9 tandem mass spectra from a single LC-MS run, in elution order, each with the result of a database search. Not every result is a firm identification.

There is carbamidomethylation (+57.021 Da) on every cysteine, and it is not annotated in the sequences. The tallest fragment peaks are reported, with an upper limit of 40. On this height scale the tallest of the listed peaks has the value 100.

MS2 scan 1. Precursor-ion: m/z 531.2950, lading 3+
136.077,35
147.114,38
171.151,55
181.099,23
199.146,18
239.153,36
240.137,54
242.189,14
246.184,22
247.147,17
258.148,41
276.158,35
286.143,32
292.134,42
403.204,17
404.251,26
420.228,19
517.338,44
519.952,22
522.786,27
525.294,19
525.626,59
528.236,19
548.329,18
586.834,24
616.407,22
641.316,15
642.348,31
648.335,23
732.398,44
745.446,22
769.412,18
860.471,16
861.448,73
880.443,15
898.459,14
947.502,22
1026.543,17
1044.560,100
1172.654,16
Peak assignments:
147.114	y_1
276.158	y_2
404.251	y_3
517.338	y_4
616.407	y_5
745.446	y_6
860.471	y_7
947.502	y_8
1044.560	y_9
522.786	y_9^2+
1172.654	y_10
586.834	y_10^2+
420.228	b_3
548.329	b_4
732.398	b_6
258.148	y_2-H2O
1026.543	y_9-H2O
642.348	y_11-NH3^2+
403.204	b_3-NH3
525.294	prec-H2O^3+
525.626	prec-NH3^3+
242.189	internal LK
292.134	internal YQ
528.236	internal PSDEV
641.316	internal PSDEVL
136.077	imm Y
Putative peptide: KYQKPSDEVLKEK
Chance of being right: 0.99
Chemical formula: C71H118N18O23 | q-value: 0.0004 | Protein's organism: Fusobacterium nucleatum

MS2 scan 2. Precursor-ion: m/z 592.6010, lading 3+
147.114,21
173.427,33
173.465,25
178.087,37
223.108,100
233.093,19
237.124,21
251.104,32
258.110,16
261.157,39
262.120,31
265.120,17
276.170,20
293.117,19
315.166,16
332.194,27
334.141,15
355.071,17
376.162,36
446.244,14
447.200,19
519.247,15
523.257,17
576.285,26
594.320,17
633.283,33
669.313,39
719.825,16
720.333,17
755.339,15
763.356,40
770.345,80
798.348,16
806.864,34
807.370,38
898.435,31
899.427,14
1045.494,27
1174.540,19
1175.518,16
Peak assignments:
147.114	y_1
261.157	y_2
519.247	y_4
633.283	y_5
770.345	y_6
898.435	y_7
1045.494	y_8
523.257	y_8^2+
1174.540	y_9
669.313	y_10^2+
719.825	y_11^2+
763.356	y_12^2+
806.864	y_13^2+
251.104	b_2
798.348	y_13-NH3^2+
233.093	b_2-H2O
223.108	a_2
237.124	internal TY-CO
265.120	internal TY
276.170	internal FK
720.333	y_11^2+ isotope
807.370	y_13^2+ isotope
Putative peptide: YSSTYEFKHNEENK
Chance of being right: 0.99
Chemical formula: C78H110N20O28 | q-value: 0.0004 | Protein's organism: Fusobacterium nucleatum

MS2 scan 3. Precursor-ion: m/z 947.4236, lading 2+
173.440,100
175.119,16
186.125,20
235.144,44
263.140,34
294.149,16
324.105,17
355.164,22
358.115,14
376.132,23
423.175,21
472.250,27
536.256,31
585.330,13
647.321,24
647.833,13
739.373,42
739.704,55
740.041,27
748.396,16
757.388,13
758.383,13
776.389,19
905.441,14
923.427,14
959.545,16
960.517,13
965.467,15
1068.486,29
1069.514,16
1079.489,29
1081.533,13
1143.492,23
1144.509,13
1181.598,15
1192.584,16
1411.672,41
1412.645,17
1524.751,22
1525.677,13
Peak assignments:
294.149	y_2
536.256	y_4
1143.492	y_9
263.140	b_2
423.175	b_3
472.250	y_4-CH4SO
1192.584	y_10-CH4SO
235.144	a_2
Putative peptide: VYCSQIDTDYINQM[+15.9949]K
Chance of being right: 0.90
Chemical formula: C80H124N20O29S2 | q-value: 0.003 | Protein's organism: Fusobacterium nucleatum

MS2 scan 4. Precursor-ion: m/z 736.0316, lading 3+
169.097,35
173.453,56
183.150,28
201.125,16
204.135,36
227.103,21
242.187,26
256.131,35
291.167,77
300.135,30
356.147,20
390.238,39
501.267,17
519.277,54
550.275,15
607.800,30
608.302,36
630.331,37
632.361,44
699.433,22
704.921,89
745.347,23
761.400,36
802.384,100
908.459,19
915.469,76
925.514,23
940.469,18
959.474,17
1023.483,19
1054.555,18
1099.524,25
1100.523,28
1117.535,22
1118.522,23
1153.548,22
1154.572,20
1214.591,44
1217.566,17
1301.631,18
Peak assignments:
204.135	y_2
291.167	y_3
390.238	y_4
519.277	y_5
632.361	y_6
761.400	y_7
1023.483	y_9
242.187	b_2
699.433	b_7
501.267	y_5-H2O
959.474	y_9-CH4SO
356.147	internal PEE
Putative peptide: IKIGTVSPEEEDM[+15.9949]EIEVSGK
Chance of being right: 0.90
Chemical formula: C93H156N22O37S | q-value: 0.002 | Protein's organism: Fusobacterium nucleatum

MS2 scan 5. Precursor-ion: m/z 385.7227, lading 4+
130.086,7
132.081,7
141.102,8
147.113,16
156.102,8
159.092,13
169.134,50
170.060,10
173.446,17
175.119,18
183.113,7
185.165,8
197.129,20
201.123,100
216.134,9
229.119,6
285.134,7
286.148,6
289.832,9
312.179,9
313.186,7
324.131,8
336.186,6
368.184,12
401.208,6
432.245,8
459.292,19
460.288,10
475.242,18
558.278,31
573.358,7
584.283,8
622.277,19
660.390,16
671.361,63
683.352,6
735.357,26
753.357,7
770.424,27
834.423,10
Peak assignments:
147.113	y_1
459.292	y_4
130.086	y_1-NH3
159.092	imm W
Putative peptide: VWIFHGEVLPSKK
Chance of being right: 0.60

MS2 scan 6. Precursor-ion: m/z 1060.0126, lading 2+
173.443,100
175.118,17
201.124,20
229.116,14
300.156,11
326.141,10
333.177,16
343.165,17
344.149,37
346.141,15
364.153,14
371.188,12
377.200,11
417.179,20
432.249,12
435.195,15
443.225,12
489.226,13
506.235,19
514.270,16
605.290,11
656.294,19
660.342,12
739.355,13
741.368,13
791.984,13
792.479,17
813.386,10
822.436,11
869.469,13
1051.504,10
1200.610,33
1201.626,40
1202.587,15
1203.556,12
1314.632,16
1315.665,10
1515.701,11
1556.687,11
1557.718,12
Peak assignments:
333.177	y_3
432.249	y_4
1200.610	y_11
1314.632	y_12
364.153	b_3
435.195	b_4
605.290	b_6
869.469	y_8-H2O
346.141	b_3-H2O
417.179	b_4-H2O
1556.687	b_15-H2O
1051.504	prec-NH3^2+
300.156	internal AVE
Putative peptide: EAYAAVEANPSENIDIVGEK
Chance of being right: 0.90
Chemical formula: C91H143N23O35 | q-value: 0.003 | Protein's organism: Fusobacterium nucleatum

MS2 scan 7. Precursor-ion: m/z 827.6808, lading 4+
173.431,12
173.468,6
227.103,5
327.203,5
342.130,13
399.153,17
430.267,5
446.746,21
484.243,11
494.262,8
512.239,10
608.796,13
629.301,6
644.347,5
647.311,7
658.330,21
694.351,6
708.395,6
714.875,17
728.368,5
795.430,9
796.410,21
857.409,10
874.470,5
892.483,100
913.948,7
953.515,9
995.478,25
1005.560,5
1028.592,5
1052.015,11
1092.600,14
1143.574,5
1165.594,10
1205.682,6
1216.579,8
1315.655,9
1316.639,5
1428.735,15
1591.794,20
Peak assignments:
494.262	y_4
708.395	y_6
795.430	y_7
892.483	y_8
446.746	y_8^2+
1005.560	y_9
1092.600	y_10
1205.682	y_11
1216.579	b_10
608.796	b_10^2+
1315.655	b_11
658.330	b_11^2+
1428.735	b_12
714.875	b_12^2+
1591.794	b_13
796.410	b_13^2+
995.478	b_17^2+
1052.015	b_18^2+
430.267	y_4-CH4SO
874.470	y_8-H2O
1143.574	b_20-NH3^2+
227.103	internal PE
342.130	internal PED
399.153	internal PEDG
512.239	internal PEDGI
647.311	internal PSTIM[+15.9949]T
Putative peptide: KREEENSTLEVIYPEDGIISIPSTIM[+15.9949]TVK
Chance of being right: 0.90
Chemical formula: C144H239N35O51S | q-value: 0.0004 | Protein's organism: Fusobacterium nucleatum

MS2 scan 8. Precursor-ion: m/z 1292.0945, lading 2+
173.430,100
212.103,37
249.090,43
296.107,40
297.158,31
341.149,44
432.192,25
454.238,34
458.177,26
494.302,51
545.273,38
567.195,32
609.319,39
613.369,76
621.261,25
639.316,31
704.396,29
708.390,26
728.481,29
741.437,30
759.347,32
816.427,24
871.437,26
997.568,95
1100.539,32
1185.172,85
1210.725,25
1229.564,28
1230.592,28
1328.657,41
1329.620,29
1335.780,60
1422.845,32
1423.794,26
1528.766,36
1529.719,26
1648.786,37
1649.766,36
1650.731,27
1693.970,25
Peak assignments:
494.302	y_4
609.319	y_5
708.390	y_6
1100.539	y_9
1229.564	y_10
1328.657	y_11
1528.766	y_13
249.090	b_2
Putative peptide: M[+15.9949]TGAGFGGCTVSIVENDYVDSFIK
Chance of being right: 0.90
Chemical formula: C112H171N27O39S2 | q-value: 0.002 | Protein's organism: Fusobacterium nucleatum

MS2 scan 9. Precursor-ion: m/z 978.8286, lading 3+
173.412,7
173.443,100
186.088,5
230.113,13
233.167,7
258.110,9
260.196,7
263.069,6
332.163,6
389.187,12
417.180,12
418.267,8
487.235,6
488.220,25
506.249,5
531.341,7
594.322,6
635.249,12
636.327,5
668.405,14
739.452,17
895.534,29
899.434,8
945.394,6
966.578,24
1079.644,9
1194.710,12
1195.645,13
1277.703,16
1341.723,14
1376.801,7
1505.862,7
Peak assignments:
260.196	y_2
418.267	y_4
531.341	y_5
668.405	y_6
739.452	y_7
895.534	y_9
966.578	y_10
1079.644	y_11
1341.723	y_13
230.113	b_2
417.180	b_4-NH3
487.235	b_5-H2O
488.220	b_5-NH3
635.249	b_6-NH3
258.110	internal QE
263.069	internal M[+15.9949]D
332.163	internal AM[+15.9949]L
Putative peptide: QTGFAM[+15.9949]LATNSVQEVM[+15.9949]DLAGVAHLSALK
Chance of being right: 0.90
Chemical formula: C126H208N34O42S2 | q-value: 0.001 | Protein's organism: Fusobacterium nucleatum

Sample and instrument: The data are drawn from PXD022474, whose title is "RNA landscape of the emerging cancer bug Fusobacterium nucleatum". The sample under study is from Fusobacterium nucleatum subsp. nucleatum ATCC 23726. Proteins alkylated, acetone precipitated and trypsin digested; peptides desalted and analysed by nano LC-MS/MS on an Orbitrap Fusion with PicoView ion source. Recorded for this sample: strain: ATCC 23726. Protein digestion was performed with trypsin. Instrument = Orbitrap Fusion; fragmentation = HCD.